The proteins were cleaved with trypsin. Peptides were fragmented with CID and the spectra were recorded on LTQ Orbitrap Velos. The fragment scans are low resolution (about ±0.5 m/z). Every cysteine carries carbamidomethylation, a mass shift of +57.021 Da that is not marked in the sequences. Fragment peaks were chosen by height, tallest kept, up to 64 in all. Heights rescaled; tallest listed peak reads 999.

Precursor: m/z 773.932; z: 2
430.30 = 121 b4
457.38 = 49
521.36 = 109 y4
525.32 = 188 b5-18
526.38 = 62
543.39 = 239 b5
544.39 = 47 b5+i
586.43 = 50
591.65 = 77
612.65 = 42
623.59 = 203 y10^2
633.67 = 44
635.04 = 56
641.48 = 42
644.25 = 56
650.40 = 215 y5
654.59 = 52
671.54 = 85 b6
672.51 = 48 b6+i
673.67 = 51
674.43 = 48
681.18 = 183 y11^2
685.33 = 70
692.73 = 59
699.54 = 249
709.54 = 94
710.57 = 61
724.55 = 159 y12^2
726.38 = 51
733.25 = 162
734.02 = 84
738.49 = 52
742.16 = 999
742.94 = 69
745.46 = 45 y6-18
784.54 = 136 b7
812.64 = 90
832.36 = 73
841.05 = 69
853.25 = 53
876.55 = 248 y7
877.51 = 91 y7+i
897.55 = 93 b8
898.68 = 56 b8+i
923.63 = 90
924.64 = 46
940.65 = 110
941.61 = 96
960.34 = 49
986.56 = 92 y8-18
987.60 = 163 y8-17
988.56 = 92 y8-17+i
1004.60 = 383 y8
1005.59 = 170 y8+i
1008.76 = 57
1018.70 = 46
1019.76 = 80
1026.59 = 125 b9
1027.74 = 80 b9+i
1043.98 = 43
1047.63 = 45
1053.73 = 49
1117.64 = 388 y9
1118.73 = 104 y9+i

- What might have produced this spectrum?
  VSDKIQLLENM(ox)LK 0.99

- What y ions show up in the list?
  y4, y5, y7, y8, y9, y10, y11 and y12.

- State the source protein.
  Phosphoglycerate kinase (PGKS, Q66PT2), residues 208 to 220.

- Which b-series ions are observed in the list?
  b4, b5, b6, b7, b8 and b9.